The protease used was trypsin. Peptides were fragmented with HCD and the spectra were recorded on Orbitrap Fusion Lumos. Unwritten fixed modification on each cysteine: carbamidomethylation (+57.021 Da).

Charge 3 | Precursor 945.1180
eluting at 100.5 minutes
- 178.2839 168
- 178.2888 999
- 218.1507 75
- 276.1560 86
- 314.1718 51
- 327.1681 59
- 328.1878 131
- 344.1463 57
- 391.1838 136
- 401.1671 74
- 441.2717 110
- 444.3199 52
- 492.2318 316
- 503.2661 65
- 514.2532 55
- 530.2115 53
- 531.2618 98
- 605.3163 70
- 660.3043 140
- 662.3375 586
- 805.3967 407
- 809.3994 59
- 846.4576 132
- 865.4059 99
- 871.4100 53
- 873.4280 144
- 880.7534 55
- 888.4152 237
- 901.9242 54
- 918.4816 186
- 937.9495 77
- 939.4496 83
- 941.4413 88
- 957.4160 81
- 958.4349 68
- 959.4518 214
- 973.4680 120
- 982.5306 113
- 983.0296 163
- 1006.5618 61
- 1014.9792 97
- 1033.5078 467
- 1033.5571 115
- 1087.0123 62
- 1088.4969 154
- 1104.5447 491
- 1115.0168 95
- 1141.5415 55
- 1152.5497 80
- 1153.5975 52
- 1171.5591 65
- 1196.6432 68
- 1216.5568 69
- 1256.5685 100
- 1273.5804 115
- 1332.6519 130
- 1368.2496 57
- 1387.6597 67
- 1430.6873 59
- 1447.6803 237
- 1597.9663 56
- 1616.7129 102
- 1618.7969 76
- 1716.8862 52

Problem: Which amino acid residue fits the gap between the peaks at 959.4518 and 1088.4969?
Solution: The distance between the peaks is 129.0451, which fits the residue mass of glutamate (E), 129.0426.

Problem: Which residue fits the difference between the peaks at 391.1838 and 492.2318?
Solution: For a gap of 101.0480, the match is threonine (T), with residue mass 101.0477.

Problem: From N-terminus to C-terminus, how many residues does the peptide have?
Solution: 26 residues.

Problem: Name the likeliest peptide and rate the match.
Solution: GVCTLEDLAEQGIDDLADIE(me)GLTDEK 90%

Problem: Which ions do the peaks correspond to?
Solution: y(6) (662.3375); y(10) (1104.5447); y(9) (1033.5078); y(7) (805.3967); y(4) (492.2318); y(13) (1447.6803); b(8) (888.4152); b(9) (959.4518); y(8) (918.4816); b(10) (1088.4969); y(16) 2+ (873.4280); b(6) (660.3043); y(3) (391.1838); y(12) (1332.6519); y(18) 2+ (973.4680); b(12) (1273.5804); b(15) (1616.7129); b(5) (531.2618); b(9)-H2O (941.4413); y(2) (276.1560); precursor-NH3 3+ (939.4496); y(17) 2+ (937.9495); GIDD internal (401.1671); y(5) (605.3163); b(11) (1216.5568); a(5) (503.2661); y(15) 2+ (809.3994); IDD internal (344.1463); LAE internal (314.1718)

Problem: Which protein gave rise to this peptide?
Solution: Transcription termination/antitermination protein NusA (nusA, P0AFF8), residues 452 to 477.

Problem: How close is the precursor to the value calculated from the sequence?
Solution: The calculated m/z comes out at 945.1147, for an error of +3.5 ppm.

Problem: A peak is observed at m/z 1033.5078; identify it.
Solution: The annotation at m/z 1033.5078 is y(9), which stands for the last 9 residues (DIEGLTDEK), charge 1+.